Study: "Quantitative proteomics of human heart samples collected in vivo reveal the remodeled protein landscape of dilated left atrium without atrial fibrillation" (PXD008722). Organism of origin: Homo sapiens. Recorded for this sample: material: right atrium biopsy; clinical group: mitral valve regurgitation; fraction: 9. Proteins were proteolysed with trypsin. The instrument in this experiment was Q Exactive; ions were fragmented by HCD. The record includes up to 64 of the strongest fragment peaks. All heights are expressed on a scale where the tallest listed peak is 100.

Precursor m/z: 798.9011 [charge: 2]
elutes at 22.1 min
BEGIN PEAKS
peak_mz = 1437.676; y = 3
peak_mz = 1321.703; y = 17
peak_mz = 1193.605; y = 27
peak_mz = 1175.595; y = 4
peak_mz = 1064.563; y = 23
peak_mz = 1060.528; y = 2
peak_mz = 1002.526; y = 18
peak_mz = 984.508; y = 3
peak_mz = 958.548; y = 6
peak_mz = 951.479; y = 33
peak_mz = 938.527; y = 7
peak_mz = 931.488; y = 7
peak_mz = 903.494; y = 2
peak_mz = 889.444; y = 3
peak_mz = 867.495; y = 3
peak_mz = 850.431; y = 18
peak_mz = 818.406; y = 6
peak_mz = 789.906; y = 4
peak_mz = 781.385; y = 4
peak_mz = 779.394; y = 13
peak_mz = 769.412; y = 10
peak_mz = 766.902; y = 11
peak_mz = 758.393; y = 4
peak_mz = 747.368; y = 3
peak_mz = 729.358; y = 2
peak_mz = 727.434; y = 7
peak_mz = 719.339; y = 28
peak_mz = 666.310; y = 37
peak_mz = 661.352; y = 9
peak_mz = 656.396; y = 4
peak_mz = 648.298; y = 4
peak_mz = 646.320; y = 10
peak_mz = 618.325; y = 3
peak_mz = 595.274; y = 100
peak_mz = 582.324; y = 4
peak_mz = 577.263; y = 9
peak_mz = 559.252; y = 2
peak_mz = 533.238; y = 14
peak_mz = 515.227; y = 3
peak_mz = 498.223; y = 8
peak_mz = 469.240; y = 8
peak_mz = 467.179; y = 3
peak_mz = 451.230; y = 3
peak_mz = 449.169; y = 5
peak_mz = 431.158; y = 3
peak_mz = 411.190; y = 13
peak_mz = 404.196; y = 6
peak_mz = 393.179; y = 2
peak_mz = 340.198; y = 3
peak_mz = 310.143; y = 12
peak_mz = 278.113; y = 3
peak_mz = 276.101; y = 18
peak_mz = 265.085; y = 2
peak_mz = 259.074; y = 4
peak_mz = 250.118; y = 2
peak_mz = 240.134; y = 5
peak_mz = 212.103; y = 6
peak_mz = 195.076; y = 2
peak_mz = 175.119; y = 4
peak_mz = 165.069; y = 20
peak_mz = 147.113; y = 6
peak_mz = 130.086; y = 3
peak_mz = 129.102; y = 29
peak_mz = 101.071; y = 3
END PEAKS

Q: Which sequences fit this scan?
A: M(ox)QKEITALAPSTM(diox)K (fairly confident, 90%)

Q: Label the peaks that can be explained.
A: 101.071 is imm Q | 129.102 is y1-18 | 130.086 is y1-17 | 147.113 is y1 | 212.103 is b2-64 | 259.074 is b2-17 | 265.085 is internal TM(diox) | 276.101 is b2 | 310.143 is y2 | 340.198 is b3-64 | 393.179 is y3-18 | 404.196 is b3 | 411.190 is y3 | 449.169 is internal PSTM(diox) | 469.240 is b4-64 | 498.223 is y4 | 515.227 is b4-18 | 533.238 is b4 | 577.263 is y5-18 | 582.324 is b5-64 | 595.274 is y5 | 618.325 is a5 | 646.320 is b5 | 648.298 is y6-18 | 661.352 is y12^2 | 666.310 is y6 | 729.358 is b6-18 | 747.368 is b6 | 766.902 is prec-64^2 | 779.394 is y7 | 818.406 is b7 | 850.431 is y8 | 867.495 is b8-64 | 903.494 is a8 | 931.488 is b8 | 938.527 is b9-64 | 951.479 is y9 | 984.508 is b9-18 | 1002.526 is b9 | 1064.563 is y10 | 1175.595 is y11-18 | 1193.605 is y11 | 1321.703 is y12

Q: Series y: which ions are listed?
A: y1, y2, y3, y4, y5, y6, y7, y8, y9, y10, y11 and y12.